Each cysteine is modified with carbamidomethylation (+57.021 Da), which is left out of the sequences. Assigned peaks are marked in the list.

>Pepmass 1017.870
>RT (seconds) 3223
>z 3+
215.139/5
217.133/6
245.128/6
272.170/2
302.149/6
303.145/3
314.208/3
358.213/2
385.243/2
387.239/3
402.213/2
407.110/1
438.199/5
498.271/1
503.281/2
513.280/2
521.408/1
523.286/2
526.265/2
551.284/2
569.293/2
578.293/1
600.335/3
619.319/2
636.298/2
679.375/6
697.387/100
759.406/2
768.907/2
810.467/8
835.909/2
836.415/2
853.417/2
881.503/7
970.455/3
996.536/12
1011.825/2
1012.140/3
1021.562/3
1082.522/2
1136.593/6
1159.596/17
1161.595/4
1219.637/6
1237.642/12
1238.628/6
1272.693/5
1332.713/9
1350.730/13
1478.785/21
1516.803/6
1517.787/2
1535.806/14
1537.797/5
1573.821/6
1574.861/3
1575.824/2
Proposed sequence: none found
Neutral mass: 3050.588 Da

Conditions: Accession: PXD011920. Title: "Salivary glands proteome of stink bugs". Experimental condition: material: salivary glands (mature females); extract: soluble protein, trypsin digest. Protein digestion was performed with trypsin. For these measurements the instrument was Q Exactive Plus.